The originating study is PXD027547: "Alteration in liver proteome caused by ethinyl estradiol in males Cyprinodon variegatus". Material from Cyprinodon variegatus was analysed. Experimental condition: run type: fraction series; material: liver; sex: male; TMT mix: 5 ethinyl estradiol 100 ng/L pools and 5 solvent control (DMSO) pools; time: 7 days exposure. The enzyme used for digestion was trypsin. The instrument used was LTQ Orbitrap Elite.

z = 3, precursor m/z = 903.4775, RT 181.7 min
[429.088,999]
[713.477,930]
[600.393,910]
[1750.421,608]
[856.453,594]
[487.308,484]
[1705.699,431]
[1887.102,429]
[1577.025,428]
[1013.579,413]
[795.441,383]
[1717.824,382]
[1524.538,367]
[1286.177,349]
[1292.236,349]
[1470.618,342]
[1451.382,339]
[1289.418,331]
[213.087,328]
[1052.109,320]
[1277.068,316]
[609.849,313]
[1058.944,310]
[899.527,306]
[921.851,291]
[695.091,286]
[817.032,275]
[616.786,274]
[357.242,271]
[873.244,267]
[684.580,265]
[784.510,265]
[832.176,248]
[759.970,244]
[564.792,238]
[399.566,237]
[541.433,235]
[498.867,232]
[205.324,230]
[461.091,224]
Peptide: [+229.1629]-GSILLADNVIC[+57.0215]PGTPDYLEYIR, probability 0.90
Modifications: a TMT 6/10/11-plex tag on the N-terminus and carbamidomethylation on C11 | Elemental formula: C119[13C]4H195N28[15N]O37S | Calculated monoisotopic mass: 2707.4094 Da | Error: +0.5 ppm | Share of listed intensity explained: 26% | Bond coverage: 7 of 21
Assigned peaks:
[429.088,999] = none
[713.477,930] = b5
[600.393,910] = b4
[1750.421,608] = none
[856.453,594] = y6
[487.308,484] = b3
[1705.699,431] = none
[1887.102,429] = none
[1577.025,428] = none
[1013.579,413] = b8
[795.441,383] = none
[1717.824,382] = none
[1524.538,367] = none
[1286.177,349] = none
[1292.236,349] = none
[1470.618,342] = none
[1451.382,339] = none
[1289.418,331] = none
[213.087,328] = none
[1052.109,320] = none
[1277.068,316] = none
[609.849,313] = none
[1058.944,310] = none
[899.527,306] = b7
[921.851,291] = none
[695.091,286] = none
[817.032,275] = none
[616.786,274] = none
[357.242,271] = none
[873.244,267] = none
[684.580,265] = none
[784.510,265] = b6
[832.176,248] = none
[759.970,244] = none
[564.792,238] = none
[399.566,237] = none
[541.433,235] = none
[498.867,232] = none
[205.324,230] = none
[461.091,224] = none